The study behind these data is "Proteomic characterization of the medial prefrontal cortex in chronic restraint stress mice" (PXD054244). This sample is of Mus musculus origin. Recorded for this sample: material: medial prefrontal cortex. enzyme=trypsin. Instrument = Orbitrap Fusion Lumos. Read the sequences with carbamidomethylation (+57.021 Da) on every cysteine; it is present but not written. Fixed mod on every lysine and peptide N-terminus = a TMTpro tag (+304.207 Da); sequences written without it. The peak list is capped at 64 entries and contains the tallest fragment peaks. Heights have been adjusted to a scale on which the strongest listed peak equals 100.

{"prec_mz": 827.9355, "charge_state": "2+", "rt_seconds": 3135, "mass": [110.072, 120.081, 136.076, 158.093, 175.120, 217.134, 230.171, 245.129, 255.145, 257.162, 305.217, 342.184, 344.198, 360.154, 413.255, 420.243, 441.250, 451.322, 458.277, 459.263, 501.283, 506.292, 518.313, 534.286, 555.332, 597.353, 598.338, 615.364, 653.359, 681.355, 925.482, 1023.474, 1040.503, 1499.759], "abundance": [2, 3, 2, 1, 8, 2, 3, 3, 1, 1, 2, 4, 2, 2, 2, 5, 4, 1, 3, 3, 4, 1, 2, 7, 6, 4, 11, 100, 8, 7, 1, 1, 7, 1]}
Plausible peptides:
#1 DNFPFDPPFVR [99%]
Calculated mass: 1653.8476 Da
Intensity explained: 87%
Backbone bonds with an ion: 7 of 10
Precursor neutral mass: 1653.856 Da
Order taken from the database: P4-F5, P8-V10
Peak identities: {"120.08": "F immonium", "158.09": "y1-NH3", "175.12": "y1", "217.13": "FP-CO internal", "245.13": "FP internal", "257.16": "y2-NH3", "305.22": "tag ion", "342.18": "PPF internal", "344.20": "PFV internal", "360.15": "PFD internal", "420.24": "b1", "441.25": "PPFV internal", "501.28": "y4-NH3", "506.29": "a2", "518.31": "y4", "534.29": "b2", "598.34": "y5-NH3", "615.36": "y5", "653.36": "a3", "681.36": "b3", "925.48": "b5", "1023.47": "b6-NH3", "1040.50": "b6"}